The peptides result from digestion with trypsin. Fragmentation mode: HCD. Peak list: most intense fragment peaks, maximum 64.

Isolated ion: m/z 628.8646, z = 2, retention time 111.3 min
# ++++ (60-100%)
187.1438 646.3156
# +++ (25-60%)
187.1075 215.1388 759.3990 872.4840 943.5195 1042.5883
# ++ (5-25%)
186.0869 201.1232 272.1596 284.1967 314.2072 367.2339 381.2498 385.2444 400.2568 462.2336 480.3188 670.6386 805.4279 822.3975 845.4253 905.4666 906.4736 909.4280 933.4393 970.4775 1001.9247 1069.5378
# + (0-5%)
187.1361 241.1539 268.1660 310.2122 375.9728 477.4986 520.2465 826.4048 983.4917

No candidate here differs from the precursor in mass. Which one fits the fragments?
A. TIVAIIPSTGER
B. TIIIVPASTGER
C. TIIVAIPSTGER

A, that is, TIVAIIPSTGER. Matched b and y ion counts: 9 for A, 3 for B and 5 for C.

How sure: very strong
Annotation:
646.3156 y6+
187.1438 a2+
943.5195 y9+
215.1388 b2+
759.3990 y7+
1042.5883 y10+
872.4840 y8+
314.2072 b3+
385.2444 b4+
367.2339 b4-H2O+
284.1967 internal-IVA
480.3188 b5-H2O+
462.2336 y4+